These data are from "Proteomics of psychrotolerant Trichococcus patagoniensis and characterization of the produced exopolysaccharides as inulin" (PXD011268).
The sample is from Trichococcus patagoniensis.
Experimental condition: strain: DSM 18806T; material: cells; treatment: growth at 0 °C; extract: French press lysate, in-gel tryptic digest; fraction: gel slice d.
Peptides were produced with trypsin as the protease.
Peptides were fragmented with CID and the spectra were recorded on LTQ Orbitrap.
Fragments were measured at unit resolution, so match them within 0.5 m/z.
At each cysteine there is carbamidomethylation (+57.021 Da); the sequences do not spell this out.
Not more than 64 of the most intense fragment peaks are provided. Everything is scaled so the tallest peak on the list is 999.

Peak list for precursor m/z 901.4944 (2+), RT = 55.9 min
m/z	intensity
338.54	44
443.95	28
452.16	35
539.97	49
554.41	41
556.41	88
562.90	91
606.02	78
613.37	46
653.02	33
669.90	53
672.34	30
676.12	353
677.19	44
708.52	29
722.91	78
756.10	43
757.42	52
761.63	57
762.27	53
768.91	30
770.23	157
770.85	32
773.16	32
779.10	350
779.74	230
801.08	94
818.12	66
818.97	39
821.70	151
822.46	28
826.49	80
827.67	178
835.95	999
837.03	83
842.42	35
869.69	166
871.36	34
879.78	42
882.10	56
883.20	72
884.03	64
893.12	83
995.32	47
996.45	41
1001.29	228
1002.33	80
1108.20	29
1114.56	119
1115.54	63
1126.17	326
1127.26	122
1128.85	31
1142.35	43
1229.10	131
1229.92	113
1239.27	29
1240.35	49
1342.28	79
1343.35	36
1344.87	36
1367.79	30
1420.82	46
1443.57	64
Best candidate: PHEAQLPEVLDITNLI
Match confidence: 99%
Precursor mass error: +6.7 ppm
Explained intensity: 56%
From protein: Large ribosomal subunit protein uL13 (rplM, A0A2T5IHD5)
Residues: 132-147
Organism: Trichococcus patagoniensis
Peptide ends: one end was not made by the enzyme
Residues whose order the peaks leave open: P1-Q5, E8-V9, D11-I12
Marked peaks:
b5: 562.90
b6: 676.12
b6 isotope: 677.19
b7-NH3: 756.10
b14-H2O(2+): 770.23
b7: 773.16
b14(2+): 779.10
y7: 801.08
b15(2+): 835.95
y8-NH3: 883.20
precursor-NH3(2+): 893.12
b9: 1001.29
b9 isotope: 1002.33
b10: 1114.56
b10 isotope: 1115.54
y10: 1126.17
y10 isotope: 1127.26
b12: 1342.28
b12 isotope: 1343.35
b13: 1443.57